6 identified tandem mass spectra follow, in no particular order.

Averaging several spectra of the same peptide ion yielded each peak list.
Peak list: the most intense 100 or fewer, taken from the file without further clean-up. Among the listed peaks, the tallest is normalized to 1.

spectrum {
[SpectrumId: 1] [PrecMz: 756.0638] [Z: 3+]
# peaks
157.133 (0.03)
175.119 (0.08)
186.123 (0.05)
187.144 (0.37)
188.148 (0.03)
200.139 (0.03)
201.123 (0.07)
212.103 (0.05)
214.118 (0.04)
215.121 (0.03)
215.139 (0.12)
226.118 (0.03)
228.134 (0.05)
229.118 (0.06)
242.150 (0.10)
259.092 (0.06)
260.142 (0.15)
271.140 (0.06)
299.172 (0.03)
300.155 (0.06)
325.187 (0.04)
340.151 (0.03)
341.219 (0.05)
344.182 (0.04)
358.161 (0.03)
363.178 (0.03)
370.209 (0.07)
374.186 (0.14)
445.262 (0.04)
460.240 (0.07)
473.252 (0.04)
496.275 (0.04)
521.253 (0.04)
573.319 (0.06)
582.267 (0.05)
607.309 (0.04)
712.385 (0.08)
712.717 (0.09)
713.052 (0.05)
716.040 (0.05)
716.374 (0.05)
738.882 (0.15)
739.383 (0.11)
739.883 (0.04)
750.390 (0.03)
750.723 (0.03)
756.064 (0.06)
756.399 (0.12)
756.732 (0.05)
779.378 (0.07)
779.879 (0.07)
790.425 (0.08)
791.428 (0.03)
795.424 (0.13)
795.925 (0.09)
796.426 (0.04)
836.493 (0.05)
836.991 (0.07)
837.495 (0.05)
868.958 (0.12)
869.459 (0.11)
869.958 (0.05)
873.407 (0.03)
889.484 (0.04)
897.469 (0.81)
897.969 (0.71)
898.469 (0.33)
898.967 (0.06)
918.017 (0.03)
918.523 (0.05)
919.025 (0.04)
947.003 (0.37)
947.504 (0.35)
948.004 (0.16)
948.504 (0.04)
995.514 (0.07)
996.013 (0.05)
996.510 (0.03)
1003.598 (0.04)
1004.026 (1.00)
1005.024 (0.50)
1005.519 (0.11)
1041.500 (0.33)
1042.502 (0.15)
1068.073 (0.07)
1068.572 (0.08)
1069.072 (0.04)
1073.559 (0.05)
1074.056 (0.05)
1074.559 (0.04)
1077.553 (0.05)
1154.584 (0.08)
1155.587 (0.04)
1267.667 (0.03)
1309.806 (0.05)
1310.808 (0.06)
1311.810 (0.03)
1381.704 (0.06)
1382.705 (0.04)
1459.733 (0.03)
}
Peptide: MKNVGFIGWRGMVGSVLMQR
Estimated probability: 0.99
Modifications: none
Elemental formula: C100H164N30O24S3
Bond coverage: 11 of 19
What each peak is: 175.119 -> y1+ | 186.123 -> int NV-CO | 214.118 -> int NV | 260.142 -> b2+ | 271.140 -> int NVG | 374.186 -> b3+ | 445.262 -> a4+ | 473.252 -> b4+ | 712.385 -> y19+++ | 712.717 -> y19+++ isotope | 713.052 -> y19+++ 2nd isotope | 738.882 -> b13++ | 739.383 -> b13++ isotope | 739.883 -> b13++ 2nd isotope | 750.390 -> precursor-NH3+++ | 750.723 -> precursor-NH3+++ isotope | 756.064 -> precursor+++ | 756.399 -> precursor+++ isotope | 756.732 -> precursor+++ 2nd isotope | 790.425 -> b7+ | 791.428 -> b7+ isotope | 795.424 -> y14++ | 795.925 -> y14++ isotope | 796.426 -> y14++ 2nd isotope | 868.958 -> y15++ | 869.459 -> y15++ isotope | 869.958 -> y15++ 2nd isotope | 889.484 -> y8+ | 897.469 -> y16++ | 897.969 -> y16++ isotope | 898.469 -> y16++ 2nd isotope | 898.967 -> y16++ 3rd isotope | 947.003 -> y17++ | 947.504 -> y17++ isotope | 948.004 -> y17++ 2nd isotope | 948.504 -> y17++ 3rd isotope | 995.514 -> y18-NH3++ | 996.013 -> y18-NH3++ isotope | 996.510 -> y18-NH3++ 2nd isotope | 1004.026 -> y18++ | 1068.073 -> y19++ | 1068.572 -> y19++ isotope | 1069.072 -> y19++ 2nd isotope | 1077.553 -> y10+ | 1459.733 -> b13-NH3+

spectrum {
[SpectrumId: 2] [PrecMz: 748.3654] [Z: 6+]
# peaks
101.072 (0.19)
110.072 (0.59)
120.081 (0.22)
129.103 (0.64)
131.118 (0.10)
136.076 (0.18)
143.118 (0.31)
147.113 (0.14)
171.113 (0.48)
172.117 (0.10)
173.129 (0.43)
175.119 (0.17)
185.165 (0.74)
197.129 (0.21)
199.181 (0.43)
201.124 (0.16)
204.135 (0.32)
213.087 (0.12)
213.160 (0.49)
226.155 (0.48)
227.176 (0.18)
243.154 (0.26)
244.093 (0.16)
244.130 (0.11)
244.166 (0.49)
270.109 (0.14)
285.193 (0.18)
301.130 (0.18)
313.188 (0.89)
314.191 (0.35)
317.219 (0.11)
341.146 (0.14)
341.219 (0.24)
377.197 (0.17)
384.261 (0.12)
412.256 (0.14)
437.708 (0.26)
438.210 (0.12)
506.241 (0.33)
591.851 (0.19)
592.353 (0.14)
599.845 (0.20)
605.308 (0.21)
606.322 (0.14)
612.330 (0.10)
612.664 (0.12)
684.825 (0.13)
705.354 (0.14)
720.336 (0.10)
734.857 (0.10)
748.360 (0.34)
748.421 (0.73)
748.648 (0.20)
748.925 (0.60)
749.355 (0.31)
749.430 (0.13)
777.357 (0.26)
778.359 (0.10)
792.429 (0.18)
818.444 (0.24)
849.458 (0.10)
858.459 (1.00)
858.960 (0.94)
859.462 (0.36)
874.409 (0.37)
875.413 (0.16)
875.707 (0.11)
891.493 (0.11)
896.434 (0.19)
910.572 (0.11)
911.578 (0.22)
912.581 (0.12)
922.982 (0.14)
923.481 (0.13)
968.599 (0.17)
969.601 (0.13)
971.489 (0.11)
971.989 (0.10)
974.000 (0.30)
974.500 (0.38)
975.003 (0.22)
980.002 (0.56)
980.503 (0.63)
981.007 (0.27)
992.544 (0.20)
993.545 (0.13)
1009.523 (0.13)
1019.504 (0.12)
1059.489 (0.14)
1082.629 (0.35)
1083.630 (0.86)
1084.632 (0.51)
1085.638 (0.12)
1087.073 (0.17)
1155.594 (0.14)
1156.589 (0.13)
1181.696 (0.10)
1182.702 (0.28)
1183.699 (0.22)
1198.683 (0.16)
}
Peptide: LVIQELQQTEKPDIIIAATHMGHYDNGEHGSNAPGDVEMAR
Estimated probability: 0.90
Modifications: none
Elemental formula: C191H302N56O65S2
Bond coverage: 9 of 40
What each peak is: 101.072 -> immonium Q | 110.072 -> immonium H | 136.076 -> immonium Y | 175.119 -> y1+ | 185.165 -> a2+ | 213.160 -> b2+ | 244.130 -> int AAT | 270.109 -> int PGD | 341.146 -> int APGD | 341.219 -> int VIQ | 377.197 -> y3+ | 437.708 -> y8++ | 438.210 -> y8++ isotope | 506.241 -> y4+ | 605.308 -> y5+ | 720.336 -> y6+ | 748.360 -> precursor^6 | 777.357 -> y7+ | 778.359 -> y7+ isotope | 874.409 -> y8+ | 875.413 -> y8+ isotope | 1059.489 -> y10+

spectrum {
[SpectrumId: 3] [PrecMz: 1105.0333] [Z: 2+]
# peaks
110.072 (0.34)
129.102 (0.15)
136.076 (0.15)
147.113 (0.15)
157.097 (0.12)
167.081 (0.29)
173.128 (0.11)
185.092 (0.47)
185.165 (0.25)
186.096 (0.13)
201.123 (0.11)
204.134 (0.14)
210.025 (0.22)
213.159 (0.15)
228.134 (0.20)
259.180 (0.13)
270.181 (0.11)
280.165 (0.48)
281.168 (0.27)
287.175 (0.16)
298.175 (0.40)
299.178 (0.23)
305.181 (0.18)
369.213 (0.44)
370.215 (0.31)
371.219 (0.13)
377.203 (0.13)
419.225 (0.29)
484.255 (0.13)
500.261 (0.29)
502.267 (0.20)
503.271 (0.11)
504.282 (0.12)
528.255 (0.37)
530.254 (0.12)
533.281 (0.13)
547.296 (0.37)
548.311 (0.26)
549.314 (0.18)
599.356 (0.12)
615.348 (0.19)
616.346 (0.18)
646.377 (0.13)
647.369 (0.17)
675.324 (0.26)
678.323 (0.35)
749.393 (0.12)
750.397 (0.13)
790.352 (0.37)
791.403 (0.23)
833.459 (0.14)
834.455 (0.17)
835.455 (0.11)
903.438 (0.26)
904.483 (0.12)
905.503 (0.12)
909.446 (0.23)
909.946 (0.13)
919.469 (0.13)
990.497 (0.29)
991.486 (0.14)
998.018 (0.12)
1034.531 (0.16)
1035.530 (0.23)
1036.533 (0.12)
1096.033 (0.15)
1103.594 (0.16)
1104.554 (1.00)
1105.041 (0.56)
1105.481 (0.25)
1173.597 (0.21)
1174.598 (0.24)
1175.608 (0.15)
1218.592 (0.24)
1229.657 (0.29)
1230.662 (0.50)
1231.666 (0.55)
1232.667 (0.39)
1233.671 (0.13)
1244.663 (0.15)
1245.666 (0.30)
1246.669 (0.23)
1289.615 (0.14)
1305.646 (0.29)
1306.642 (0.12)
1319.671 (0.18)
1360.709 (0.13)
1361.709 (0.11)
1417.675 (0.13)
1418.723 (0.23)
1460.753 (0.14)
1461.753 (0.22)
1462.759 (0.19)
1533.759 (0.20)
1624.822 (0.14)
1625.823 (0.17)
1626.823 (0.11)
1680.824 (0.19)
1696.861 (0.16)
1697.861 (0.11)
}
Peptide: LN[Deamidated]YHFDISDIAQLMQNTGK
Estimated probability: 0.98
Modifications: deamidation on N2
Elemental formula: C97H149N25O32S
Bond coverage: 13 of 18
What each peak is: 110.072 -> immonium H | 129.102 -> y1-H2O+ | 136.076 -> immonium Y | 147.113 -> y1+ | 201.123 -> a2+ | 204.134 -> y2+ | 287.175 -> y3-H2O+ | 305.181 -> y3+ | 419.225 -> y4+ | 530.254 -> y5-NH3+ | 678.323 -> y6+ | 791.403 -> y7+ | 909.446 -> y16++ | 909.946 -> y16++ isotope | 919.469 -> y8+ | 990.497 -> y9+ | 991.486 -> y9+ isotope | 1096.033 -> precursor-H2O++ | 1105.041 -> precursor++ | 1305.646 -> y12+ | 1306.642 -> y12+ isotope | 1418.723 -> y13+ | 1533.759 -> y14+ | 1680.824 -> y15+

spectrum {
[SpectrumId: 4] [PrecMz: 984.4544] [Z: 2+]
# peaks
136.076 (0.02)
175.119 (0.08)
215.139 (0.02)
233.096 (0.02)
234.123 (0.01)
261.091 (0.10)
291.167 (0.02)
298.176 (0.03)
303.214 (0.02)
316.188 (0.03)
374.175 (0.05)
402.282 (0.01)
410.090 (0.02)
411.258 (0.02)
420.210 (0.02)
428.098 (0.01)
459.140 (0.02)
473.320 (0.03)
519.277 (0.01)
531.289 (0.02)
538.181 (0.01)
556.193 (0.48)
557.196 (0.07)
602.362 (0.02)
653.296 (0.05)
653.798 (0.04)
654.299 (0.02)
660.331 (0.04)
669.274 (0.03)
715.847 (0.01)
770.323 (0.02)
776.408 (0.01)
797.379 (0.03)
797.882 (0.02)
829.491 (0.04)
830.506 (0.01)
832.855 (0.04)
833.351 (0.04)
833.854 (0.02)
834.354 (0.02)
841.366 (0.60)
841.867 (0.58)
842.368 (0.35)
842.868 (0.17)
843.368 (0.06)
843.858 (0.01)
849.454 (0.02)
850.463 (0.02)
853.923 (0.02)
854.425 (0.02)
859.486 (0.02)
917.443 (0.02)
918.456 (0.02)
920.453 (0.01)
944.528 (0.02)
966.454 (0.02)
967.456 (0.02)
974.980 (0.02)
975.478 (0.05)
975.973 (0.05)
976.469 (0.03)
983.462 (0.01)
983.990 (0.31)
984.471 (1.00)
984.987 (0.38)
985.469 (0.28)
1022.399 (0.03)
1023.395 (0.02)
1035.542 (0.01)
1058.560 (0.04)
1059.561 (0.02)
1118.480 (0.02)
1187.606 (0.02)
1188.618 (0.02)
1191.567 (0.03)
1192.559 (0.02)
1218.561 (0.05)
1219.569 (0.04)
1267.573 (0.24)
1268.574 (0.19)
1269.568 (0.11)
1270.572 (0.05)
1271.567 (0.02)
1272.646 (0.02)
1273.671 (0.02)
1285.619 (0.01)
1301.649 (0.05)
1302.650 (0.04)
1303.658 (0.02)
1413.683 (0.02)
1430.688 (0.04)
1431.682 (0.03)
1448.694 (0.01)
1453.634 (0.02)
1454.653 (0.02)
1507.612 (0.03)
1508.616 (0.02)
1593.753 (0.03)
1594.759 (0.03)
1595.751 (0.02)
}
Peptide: MEIYEN[Deamidated]ENDQVEAVKR
Estimated probability: 0.99
Modifications: deamidation on N6
Elemental formula: C82H130N22O32S
Bond coverage: 11 of 15
What each peak is: 136.076 -> immonium Y | 175.119 -> y1+ | 233.096 -> a2+ | 261.091 -> b2+ | 303.214 -> y2+ | 374.175 -> b3+ | 402.282 -> y3+ | 473.320 -> y4+ | 602.362 -> y5+ | 829.491 -> y7+ | 830.506 -> y7+ isotope | 854.425 -> y14++ | 944.528 -> y8+ | 1058.560 -> y9+ | 1059.561 -> y9+ isotope | 1187.606 -> y10+ | 1188.618 -> y10+ isotope | 1285.619 -> y11-NH3+ | 1413.683 -> y12-H2O+ | 1594.759 -> y13+ | 1595.751 -> y13+ isotope

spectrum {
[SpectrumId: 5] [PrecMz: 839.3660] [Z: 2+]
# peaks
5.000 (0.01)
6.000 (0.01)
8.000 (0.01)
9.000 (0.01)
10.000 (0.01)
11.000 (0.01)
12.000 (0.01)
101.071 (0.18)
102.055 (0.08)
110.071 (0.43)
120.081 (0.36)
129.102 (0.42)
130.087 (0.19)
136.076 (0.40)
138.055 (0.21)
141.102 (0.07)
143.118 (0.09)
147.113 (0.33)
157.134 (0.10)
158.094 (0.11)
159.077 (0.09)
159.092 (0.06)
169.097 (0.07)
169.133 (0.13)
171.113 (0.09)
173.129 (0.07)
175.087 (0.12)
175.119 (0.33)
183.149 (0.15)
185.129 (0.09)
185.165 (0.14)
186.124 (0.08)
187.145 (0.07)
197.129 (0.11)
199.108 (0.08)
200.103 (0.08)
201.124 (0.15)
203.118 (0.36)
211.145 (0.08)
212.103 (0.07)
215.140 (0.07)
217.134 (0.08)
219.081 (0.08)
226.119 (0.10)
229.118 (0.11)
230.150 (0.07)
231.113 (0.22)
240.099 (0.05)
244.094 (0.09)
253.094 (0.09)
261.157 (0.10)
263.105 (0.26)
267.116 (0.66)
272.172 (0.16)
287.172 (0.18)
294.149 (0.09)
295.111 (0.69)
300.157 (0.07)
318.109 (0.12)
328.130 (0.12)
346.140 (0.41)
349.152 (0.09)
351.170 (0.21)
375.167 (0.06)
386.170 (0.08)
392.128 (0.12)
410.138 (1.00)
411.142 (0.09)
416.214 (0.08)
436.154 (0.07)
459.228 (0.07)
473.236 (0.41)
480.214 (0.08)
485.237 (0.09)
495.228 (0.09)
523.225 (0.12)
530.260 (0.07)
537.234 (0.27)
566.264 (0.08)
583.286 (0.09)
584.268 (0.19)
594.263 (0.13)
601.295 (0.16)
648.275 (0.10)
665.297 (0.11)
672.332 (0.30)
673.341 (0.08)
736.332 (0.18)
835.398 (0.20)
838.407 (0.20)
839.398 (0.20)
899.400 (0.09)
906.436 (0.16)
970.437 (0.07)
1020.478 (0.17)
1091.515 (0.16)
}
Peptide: M[Oxidation]FDLANAYAQGEGM[Oxidation]K
Estimated probability: 0.99
Modifications: oxidation on M1 and oxidation on M14
Elemental formula: C71H108N18O25S2
Bond coverage: 13 of 14
What each peak is: 101.071 -> immonium Q | 102.055 -> immonium E | 120.081 -> immonium F | 129.102 -> y1-H2O+ | 130.087 -> y1-NH3+ | 136.076 -> immonium Y | 147.113 -> y1+ | 230.150 -> y2-CH4SO+ | 231.113 -> b2-CH4SO+ | 244.094 -> int GEG | 267.116 -> a2+ | 287.172 -> y3-CH4SO+ | 294.149 -> y2+ | 295.111 -> b2+ | 300.157 -> int DLA | 346.140 -> b3-CH4SO+ | 349.152 -> int NAY | 351.170 -> y3+ | 386.170 -> int AQGE | 392.128 -> b3-H2O+ | 410.138 -> b3+ | 411.142 -> b3+ isotope | 416.214 -> y4-CH4SO+ | 459.228 -> b4-CH4SO+ | 473.236 -> y5-CH4SO+ | 480.214 -> y4+ | 495.228 -> a4+ | 523.225 -> b4+ | 530.260 -> b5-CH4SO+ | 537.234 -> y5+ | 566.264 -> a5+ | 594.263 -> b5+ | 601.295 -> y6-CH4SO+ | 648.275 -> y6-NH3+ | 665.297 -> y6+ | 672.332 -> y7-CH4SO+ | 673.341 -> y7-CH4SO+ isotope | 736.332 -> y7+ | 835.398 -> y8-CH4SO+ | 899.400 -> y8+ | 906.436 -> y9-CH4SO+ | 970.437 -> y9+ | 1020.478 -> y10-CH4SO+ | 1091.515 -> y11-CH4SO+

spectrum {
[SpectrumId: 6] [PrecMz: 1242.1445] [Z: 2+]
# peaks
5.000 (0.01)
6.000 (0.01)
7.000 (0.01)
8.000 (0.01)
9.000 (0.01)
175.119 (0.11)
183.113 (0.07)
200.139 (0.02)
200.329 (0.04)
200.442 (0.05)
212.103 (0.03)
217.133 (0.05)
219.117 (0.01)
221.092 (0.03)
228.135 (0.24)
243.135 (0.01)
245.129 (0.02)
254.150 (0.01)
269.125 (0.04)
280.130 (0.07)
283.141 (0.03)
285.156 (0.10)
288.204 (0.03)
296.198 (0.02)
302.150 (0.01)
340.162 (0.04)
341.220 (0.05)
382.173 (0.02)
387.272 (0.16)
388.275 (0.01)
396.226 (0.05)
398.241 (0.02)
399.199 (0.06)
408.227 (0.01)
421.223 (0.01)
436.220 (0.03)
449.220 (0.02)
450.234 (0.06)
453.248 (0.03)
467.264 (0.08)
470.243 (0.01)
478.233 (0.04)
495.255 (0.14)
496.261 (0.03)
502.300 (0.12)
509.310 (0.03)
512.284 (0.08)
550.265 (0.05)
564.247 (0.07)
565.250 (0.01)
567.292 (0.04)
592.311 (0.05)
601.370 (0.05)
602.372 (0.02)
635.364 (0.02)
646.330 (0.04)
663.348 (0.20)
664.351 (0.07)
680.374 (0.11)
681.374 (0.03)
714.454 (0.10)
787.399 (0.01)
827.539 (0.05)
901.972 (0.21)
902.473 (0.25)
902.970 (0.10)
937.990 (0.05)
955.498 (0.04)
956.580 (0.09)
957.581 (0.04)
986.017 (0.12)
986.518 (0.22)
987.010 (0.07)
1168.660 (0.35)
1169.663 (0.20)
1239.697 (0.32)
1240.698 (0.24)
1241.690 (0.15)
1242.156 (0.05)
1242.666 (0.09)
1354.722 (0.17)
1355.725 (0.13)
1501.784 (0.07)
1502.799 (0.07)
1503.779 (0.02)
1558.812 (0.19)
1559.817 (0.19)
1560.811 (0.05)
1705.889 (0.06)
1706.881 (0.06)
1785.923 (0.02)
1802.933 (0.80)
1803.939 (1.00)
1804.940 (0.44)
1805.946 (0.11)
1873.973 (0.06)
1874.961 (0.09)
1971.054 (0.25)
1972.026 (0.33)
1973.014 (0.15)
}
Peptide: LNIGN[Deamidated]PAPFGFDAPDEILVDVIR
Estimated probability: 0.99
Modifications: deamidation on N5
Elemental formula: C114H175N27O35
Bond coverage: 20 of 22
What each peak is: 175.119 -> y1+ | 200.139 -> a2+ | 217.133 -> int PF-CO | 228.135 -> b2+ | 243.135 -> int EI | 245.129 -> int PF | 285.156 -> int NIG | 288.204 -> y2+ | 302.150 -> int PFG | 341.220 -> b3+ | 387.272 -> y3+ | 388.275 -> y3+ isotope | 398.241 -> b4+ | 449.220 -> int PFGF | 470.243 -> int PAPFG | 495.255 -> b5-H2O+ | 496.261 -> b5-H2O+ isotope | 502.300 -> y4+ | 564.247 -> int PFGFD | 565.250 -> int PFGFD isotope | 592.311 -> b6-H2O+ | 601.370 -> y5+ | 602.372 -> y5+ isotope | 663.348 -> b7-H2O+ | 664.351 -> b7-H2O+ isotope | 714.454 -> y6+ | 827.539 -> y7+ | 901.972 -> y16++ | 902.473 -> y16++ isotope | 902.970 -> y16++ 2nd isotope | 956.580 -> y8+ | 957.581 -> y8+ isotope | 986.017 -> y18++ | 986.518 -> y18++ isotope | 987.010 -> y18++ 2nd isotope | 1168.660 -> y10+ | 1169.663 -> y10+ isotope | 1239.697 -> y11+ | 1240.698 -> y11+ isotope | 1241.690 -> y11+ 2nd isotope | 1242.156 -> precursor++ | 1242.666 -> precursor++ isotope | 1354.722 -> y12+ | 1355.725 -> y12+ isotope | 1501.784 -> y13+ | 1502.799 -> y13+ isotope | 1503.779 -> y13+ 2nd isotope | 1558.812 -> y14+ | 1559.817 -> y14+ isotope | 1560.811 -> y14+ 2nd isotope | 1705.889 -> y15+ | 1706.881 -> y15+ isotope | 1785.923 -> y16-NH3+ | 1802.933 -> y16+ | 1803.939 -> y16+ isotope | 1804.940 -> y16+ 2nd isotope | 1805.946 -> y16+ 3rd isotope | 1873.973 -> y17+ | 1874.961 -> y17+ isotope

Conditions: Organism of origin: Escherichia coli. These are HCD spectra.